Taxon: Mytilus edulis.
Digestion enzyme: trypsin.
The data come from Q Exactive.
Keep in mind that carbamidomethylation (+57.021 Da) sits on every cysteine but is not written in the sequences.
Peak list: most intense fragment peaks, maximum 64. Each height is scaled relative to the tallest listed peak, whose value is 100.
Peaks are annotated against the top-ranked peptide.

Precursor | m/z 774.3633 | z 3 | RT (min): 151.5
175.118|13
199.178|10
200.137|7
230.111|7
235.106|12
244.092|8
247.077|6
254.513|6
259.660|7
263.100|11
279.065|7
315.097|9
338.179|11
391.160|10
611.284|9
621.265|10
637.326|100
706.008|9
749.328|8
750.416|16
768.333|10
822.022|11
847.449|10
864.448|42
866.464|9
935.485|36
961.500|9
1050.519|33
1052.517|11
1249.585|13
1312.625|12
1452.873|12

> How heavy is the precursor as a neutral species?
The value is 2320.068 Da, the product of (m/z − 1.00728) and 3.

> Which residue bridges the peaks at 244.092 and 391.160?
The peaks are 147.068 apart, matching phenylalanine (F) with residue mass 147.068.

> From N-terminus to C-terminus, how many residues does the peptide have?
19 residues in total.

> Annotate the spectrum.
{"y1 +R": 175.118, "y2 +Y": 338.179, "y5 +GEI": 637.326, "y6 +I": 750.416, "y7 +N": 864.448, "y8 +A": 935.485, "y9 +D": 1050.519, "y11 +DF": 1312.625, "b2 +QD": 244.092, "b3 +F": 391.160, "b5-H2O": 621.265, "b6-H2O": 749.328, "internal-TQ": 230.111, "internal-DF-CO": 235.106, "internal-DF": 263.100}

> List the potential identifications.
- QDFFTQLEDFDANIGEIYR 0.99

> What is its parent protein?
E3.1.3.5 (MEDL_37563, A0A8S3T186), residues 358 to 376.

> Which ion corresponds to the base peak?
m/z: 637.326 | Ion: y5 | Description: the last 5 residues (GEIYR), charge 1+